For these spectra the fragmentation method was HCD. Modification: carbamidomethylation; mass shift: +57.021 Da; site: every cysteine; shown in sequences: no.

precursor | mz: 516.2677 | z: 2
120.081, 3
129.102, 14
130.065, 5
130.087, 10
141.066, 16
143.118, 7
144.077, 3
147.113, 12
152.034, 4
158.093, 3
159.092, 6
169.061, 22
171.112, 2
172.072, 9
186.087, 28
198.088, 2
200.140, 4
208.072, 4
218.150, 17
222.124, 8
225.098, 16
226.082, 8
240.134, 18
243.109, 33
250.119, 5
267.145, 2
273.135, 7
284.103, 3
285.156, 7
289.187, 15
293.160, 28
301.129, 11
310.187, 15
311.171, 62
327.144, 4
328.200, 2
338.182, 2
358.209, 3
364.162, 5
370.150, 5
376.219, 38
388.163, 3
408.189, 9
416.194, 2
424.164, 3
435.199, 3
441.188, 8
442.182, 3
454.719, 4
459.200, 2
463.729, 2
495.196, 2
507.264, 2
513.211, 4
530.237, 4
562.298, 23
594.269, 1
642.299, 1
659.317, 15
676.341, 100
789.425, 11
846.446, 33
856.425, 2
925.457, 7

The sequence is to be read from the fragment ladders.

Precursor m/z 516.2677, charge 2+, neutral mass 1030.521 Da.

Beginning at water plus a proton (19.018), read the y ions from the C-terminus:
y1 147.113: +128.095 = K
y2 218.150: +71.037 = A
y3 289.187: +71.037 = A
y4 376.219: +87.032 = S
y5 562.298: +186.079 = W
y6 676.341: +114.043 = N
y7 789.425: +113.084 = L/I
y8 846.446: +57.021 = G
Spacing between the final y ion and MH+: 185.08 = a gap consistent with A + N, or G + Q

In the b series, reading runs from the N-terminus and begins at a proton (1.007):
b2 186.087: +185.080 = a gap consistent with A + N, or G + Q
b3 243.109: +57.022 = G

Together the steps give [gap 185.080]GLNWSAAK, with each open stretch written as its mass. Leu and Ile weigh the same, so both are written L.

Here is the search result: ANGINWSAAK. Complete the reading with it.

185.080 = AN (calculated 185.080)
Calculated mass 1030.520 Da; observed 1030.521 Da.

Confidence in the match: 0.99
Peaks accounted for: 129.102 -> y_1-H2O | 130.087 -> y_1-NH3 | 143.118 -> GI-CO internal | 144.077 -> NG-CO internal | 147.113 -> y_1 | 158.093 -> a_2 | 159.092 -> imm. W | 169.061 -> b_2-NH3 | 171.112 -> GI internal | 172.072 -> NG internal | 186.087 -> b_2 | 200.140 -> y_2-H2O | 218.150 -> y_2 | 225.098 -> b_3-H2O | 226.082 -> b_3-NH3 | 243.109 -> b_3 | 273.135 -> NW-CO internal | 285.156 -> NGI internal | 289.187 -> y_3 | 301.129 -> NW internal | 338.182 -> b_4-H2O | 358.209 -> y_4-H2O | 370.150 -> NWS-H2O internal | 376.219 -> y_4 | 388.163 -> NWS internal | 416.194 -> WSAA internal | 459.200 -> NWSA internal | 507.264 -> precursor-H2O²⁺ | 562.298 -> y_5 | 659.317 -> y_6-NH3 | 676.341 -> y_6 | 789.425 -> y_7 | 846.446 -> y_8